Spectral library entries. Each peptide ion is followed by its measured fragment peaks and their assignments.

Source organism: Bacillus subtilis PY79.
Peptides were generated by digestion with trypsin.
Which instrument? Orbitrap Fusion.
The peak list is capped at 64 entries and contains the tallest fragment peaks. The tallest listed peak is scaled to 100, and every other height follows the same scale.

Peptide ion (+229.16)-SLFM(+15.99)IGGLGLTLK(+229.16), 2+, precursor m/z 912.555
[120.081,2%] = immonium F;
[175.120,1%];
[176.160,4%];
[188.160,4%];
[202.176,1%];
[220.187,3%];
[230.171,25%] = intact tag;
[246.166,1%];
[248.182,62%];
[259.268,100%];
[260.218,2%];
[264.177,1%];
[289.209,5%] = a1;
[317.203,16%] = b1;
[346.219,3%];
[360.236,1%];
[376.277,16%] = y1;
[402.293,7%] = a2;
[405.360,2%];
[412.277,2%] = b2-H2O;
[430.288,15%] = b2;
[481.279,1%];
[489.362,9%] = y2;
[549.362,16%] = a3;
[577.357,19%] = b3;
[590.410,9%] = y3;
[632.399,2%];
[660.395,17%] = b4-CH4SO;
[703.494,3%] = y4;
[719.467,4%];
[724.393,6%] = b4;
[745.484,2%];
[760.516,12%] = y5;
[773.479,7%] = b5-CH4SO;
[786.429,3%];
[809.482,1%] = a5;
[830.503,6%] = b6-CH4SO;
[837.480,1%] = b5;
[845.525,2%];
[871.555,1%];
[873.598,3%] = y6;
[887.521,8%] = b7-CH4SO;
[930.621,5%] = y7;
[951.521,2%] = b7;
[969.631,1%] = y8-H2O;
[972.609,3%];
[987.643,17%] = y8;
[1000.605,5%] = b8-CH4SO;
[1055.672,2%];
[1057.627,7%] = b9-CH4SO;
[1100.726,5%] = y9;
[1121.628,1%] = b9;
[1126.702,2%];
[1142.717,2%];
[1170.709,4%] = b10-CH4SO;
[1183.763,7%] = y10-CH4SO;
[1271.755,2%] = b11-CH4SO;
[1330.833,3%] = y11-CH4SO;
[1530.942,2%];
[1601.981,11%];
[1704.051,3%];
[1760.114,35%];
[1809.086,2%]
Est. probability: 99%

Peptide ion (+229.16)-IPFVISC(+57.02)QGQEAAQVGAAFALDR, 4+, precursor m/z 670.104
[101.071,7%] = immonium Q;
[110.072,10%];
[120.081,16%] = immonium F;
[136.076,5%];
[175.119,21%] = y1;
[178.234,12%];
[199.133,34%];
[200.103,6%] = int. AQ;
[230.171,33%] = intact tag;
[235.119,7%];
[248.181,29%];
[259.268,75%];
[263.176,5%];
[290.149,6%] = y2;
[312.179,6%];
[315.168,5%];
[315.260,12%] = a1;
[343.255,46%] = b1;
[371.168,5%];
[376.277,24%];
[403.232,5%] = y3;
[474.268,13%] = y4;
[504.335,9%];
[586.858,5%];
[587.378,53%] = b3;
[606.384,19%];
[617.421,9%];
[621.338,25%] = y5;
[658.453,13%] = a4;
[685.434,6%];
[685.923,9%];
[686.446,100%] = b4;
[692.375,22%] = y6;
[750.447,9%];
[763.412,13%] = y7;
[799.531,36%] = b5;
[820.434,88%] = y8;
[851.534,15%];
[861.425,5%];
[868.551,7%] = b6-H2O;
[885.553,6%];
[886.561,14%] = b6;
[895.501,7%];
[919.503,30%] = y9;
[1043.653,14%];
[1047.572,7%];
[1118.602,11%] = y11;
[1171.706,12%];
[1174.646,5%] = b8;
[1182.738,5%];
[1189.639,11%] = y12;
[1253.747,12%];
[1270.775,11%];
[1271.778,11%];
[1283.803,7%];
[1324.783,34%];
[1339.868,45%];
[1393.861,7%];
[1421.831,8%];
[1488.780,10%] = b11;
[1498.884,10%];
[1520.905,20%];
[1696.002,7%];
[2225.065,9%]
Est. probability: 99%

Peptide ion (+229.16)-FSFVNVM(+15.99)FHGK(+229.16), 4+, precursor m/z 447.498
[110.072,21%] = immonium H;
[120.081,34%] = immonium F;
[141.103,2%];
[166.087,3%];
[169.098,2%];
[176.160,5%];
[186.124,10%] = int. VN-CO;
[188.160,3%];
[214.120,8%] = int. VN;
[230.171,43%] = intact tag;
[247.198,4%];
[248.182,29%];
[257.141,3%] = int. FH-CO;
[259.267,100%];
[267.118,2%];
[273.177,12%];
[280.130,2%];
[285.136,3%] = int. FH;
[289.188,2%];
[297.157,4%];
[349.245,12%] = a1;
[358.741,3%];
[361.156,5%] = int. NVM(+15.99);
[364.210,3%];
[376.277,17%] = y1;
[377.240,28%] = b1;
[412.232,2%];
[432.296,3%];
[432.736,5%] = y5^2;
[433.299,66%] = y2;
[434.263,3%];
[436.278,16%] = a2;
[463.270,9%];
[464.273,72%] = b2;
[546.313,8%];
[553.338,2%];
[565.336,4%];
[570.359,68%] = y3;
[579.363,3%];
[580.343,2%];
[581.333,3%];
[583.347,36%] = a3;
[593.331,11%] = b3-H2O;
[611.341,49%] = b3;
[682.405,8%];
[699.418,3%] = y4-H2O;
[710.410,4%] = b4;
[717.427,26%] = y4;
[721.049,2%];
[727.412,3%];
[765.426,3%];
[800.464,20%] = y5-CH4SO;
[810.450,5%];
[824.453,3%] = b5;
[839.558,2%];
[899.534,7%] = y6-CH4SO;
[909.517,3%];
[933.489,2%];
[963.532,4%] = y6;
[973.518,2%];
[996.551,6%];
[1013.577,9%] = y7-CH4SO;
[1077.577,5%] = y7;
[1091.615,3%]
Est. probability: 99%

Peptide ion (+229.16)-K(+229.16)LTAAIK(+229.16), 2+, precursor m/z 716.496
[159.134,1%];
[176.160,3%];
[188.160,3%];
[230.171,20%] = intact tag;
[248.182,16%];
[259.269,78%];
[315.265,2%];
[376.277,11%] = y1;
[429.304,2%];
[430.301,1%];
[472.323,2%] = b5^2;
[489.362,4%] = y2;
[542.383,1%];
[559.436,4%] = a1;
[560.399,4%] = y3;
[587.431,14%] = b1;
[631.437,4%] = y4;
[643.436,1%];
[672.520,2%] = a2;
[694.488,1%];
[700.515,5%] = b2;
[707.495,1%] = prec-H2O^2;
[714.474,3%] = y5-H2O;
[732.485,5%] = y5;
[757.531,1%];
[773.569,1%] = a3;
[785.506,4%];
[801.563,6%] = b3;
[827.563,1%] = y6-H2O;
[844.606,3%] = a4;
[845.570,7%] = y6;
[854.590,1%] = b4-H2O;
[870.598,1%];
[872.601,9%] = b4;
[898.593,4%];
[915.642,3%] = a5;
[943.637,14%] = b5;
[1028.727,2%] = a6;
[1045.698,2%];
[1056.721,7%] = b6;
[1074.733,2%];
[1115.740,3%];
[1117.732,2%];
[1202.828,6%];
[1229.835,1%];
[1255.853,1%];
[1256.844,5%];
[1273.860,63%];
[1431.992,100%] = prec
Est. probability: 99%